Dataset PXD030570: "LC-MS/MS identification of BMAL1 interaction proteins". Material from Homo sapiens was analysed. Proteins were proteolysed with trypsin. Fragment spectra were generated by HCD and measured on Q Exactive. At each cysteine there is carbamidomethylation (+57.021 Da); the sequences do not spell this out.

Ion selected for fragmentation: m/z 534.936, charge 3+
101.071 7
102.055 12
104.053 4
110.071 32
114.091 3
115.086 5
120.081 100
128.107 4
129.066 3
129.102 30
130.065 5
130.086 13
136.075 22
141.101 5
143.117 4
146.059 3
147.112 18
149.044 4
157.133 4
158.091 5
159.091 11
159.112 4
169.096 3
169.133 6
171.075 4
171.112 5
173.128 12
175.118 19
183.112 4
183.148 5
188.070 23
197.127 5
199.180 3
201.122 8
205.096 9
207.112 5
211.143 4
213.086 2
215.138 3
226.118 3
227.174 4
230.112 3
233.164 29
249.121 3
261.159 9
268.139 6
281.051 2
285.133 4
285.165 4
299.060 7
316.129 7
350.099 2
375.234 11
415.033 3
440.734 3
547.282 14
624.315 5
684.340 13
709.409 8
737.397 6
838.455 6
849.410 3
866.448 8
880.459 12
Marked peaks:
m/z 104.053: M immonium
m/z 110.071: H immonium
m/z 120.081: F immonium
m/z 158.091: y_1-NH3
m/z 169.133: int. PV-CO
m/z 173.128: int. LS-CO
m/z 175.118: y_1
m/z 183.112: int. LS-H2O
m/z 197.127: int. PV
m/z 201.122: int. LS
m/z 213.086: int. DP
m/z 233.164: a_2
m/z 261.159: b_2
m/z 350.099: int. SM[Oxidation]D
m/z 375.234: y_3
m/z 440.734: y_8++
m/z 547.282: y_5
m/z 684.340: y_6
m/z 880.459: y_8
Call: LFLSM[Oxidation]DPVHGDISR
Match confidence: good
Chemical formula: C70H111N19O22S
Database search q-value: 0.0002
Source protein: Midasin (MDN1, Q9NU22)
Position in protein: 2288-2301
Taxon: Homo sapiens
Order not fixed by the main ion series: L1-F2, L3-D6, P7-V8, G10-D11, I12-S13